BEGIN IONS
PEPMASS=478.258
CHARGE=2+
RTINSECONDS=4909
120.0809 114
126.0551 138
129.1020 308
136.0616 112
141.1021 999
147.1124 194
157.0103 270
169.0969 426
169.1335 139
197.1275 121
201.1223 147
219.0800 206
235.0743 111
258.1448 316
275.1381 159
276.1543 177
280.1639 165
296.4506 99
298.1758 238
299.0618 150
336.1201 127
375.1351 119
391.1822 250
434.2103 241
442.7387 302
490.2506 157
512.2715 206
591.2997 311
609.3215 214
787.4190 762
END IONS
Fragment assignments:
147.11,y1
276.15,y2
391.18,y3
490.25,y4
591.30,y5
787.42,y7
442.74,y8^2+
169.10,b2
129.10,y1-H2O
258.14,y2-H2O
141.10,a2
169.13,internal PV-CO
197.13,internal PV
201.12,internal VT
280.16,internal PVT-H2O
298.18,internal PVT
512.27,internal PVTVD
609.32,internal PPVTVD
Candidates, best first:
#1 APPVTVDEK - 99%
Chemical formula: C42H70N10O15
Intensity explained: 75%
Cleavages seen: 7 of 8
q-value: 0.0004
From protein: Telomere and ribosome associated protein Stm1, putative (AFUA_3G10920, Q4WXW4)
Protein positions: 315-323
Observed mass: 954.501 Da
Termini: one end was not made by the enzyme
Stretches of unproven order: P3-V4

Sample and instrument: Sample details: strain: CEA10; material: resting conidia. Proteins were proteolysed with trypsin. Measurements were performed with Q Exactive as the instrument.